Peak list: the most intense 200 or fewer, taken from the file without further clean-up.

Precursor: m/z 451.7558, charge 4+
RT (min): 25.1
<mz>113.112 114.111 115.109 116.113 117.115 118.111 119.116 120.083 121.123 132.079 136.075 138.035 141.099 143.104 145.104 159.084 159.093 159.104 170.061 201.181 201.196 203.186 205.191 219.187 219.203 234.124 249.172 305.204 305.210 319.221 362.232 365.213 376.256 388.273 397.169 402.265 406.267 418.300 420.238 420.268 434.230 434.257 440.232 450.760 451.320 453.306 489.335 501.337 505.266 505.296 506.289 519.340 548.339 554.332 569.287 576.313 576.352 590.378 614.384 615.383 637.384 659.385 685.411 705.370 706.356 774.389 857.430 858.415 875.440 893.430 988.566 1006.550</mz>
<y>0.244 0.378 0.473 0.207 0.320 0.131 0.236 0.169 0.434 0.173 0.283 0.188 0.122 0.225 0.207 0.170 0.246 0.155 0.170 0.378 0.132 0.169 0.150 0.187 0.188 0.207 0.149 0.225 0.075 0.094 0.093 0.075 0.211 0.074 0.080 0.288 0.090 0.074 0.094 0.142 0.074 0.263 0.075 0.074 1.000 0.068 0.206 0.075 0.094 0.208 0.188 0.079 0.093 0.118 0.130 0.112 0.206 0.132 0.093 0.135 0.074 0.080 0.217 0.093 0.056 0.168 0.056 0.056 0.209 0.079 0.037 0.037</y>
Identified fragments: y2 +YK(+304.21) 614.384, y3 +A 685.411, b1 +(+304.21)-E 434.257, b2 +A 505.296, b3 +A 576.313, b4 +E 705.370, b6 +ST 893.430, b7 +L 1006.550, b5-H2O 774.389, b6-H2O 875.440, a1 406.267, a3 548.339, Y immonium 136.075, tag ion 305.210, reporter ion 113.112, reporter ion 114.111, reporter ion 115.109, reporter ion 116.113, reporter ion 117.115, reporter ion 118.111, reporter ion 119.116
Best candidate: (+304.21)-EAAESTLLAYK(+304.21)
Confidence: 99%
Theoretical neutral mass: 1803.0239 Da
Mass error: -16.5 ppm
Cleavages seen: 8 of 10
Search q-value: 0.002
Organism: Arachis hypogaea
Measured neutral mass: 1802.994 Da
Stretches of unproven order: S5-T6, Y10-K11

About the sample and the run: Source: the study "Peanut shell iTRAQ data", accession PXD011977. Sample species: Arachis hypogaea. The digestion used trypsin. Instrument for these spectra: TripleTOF 5600.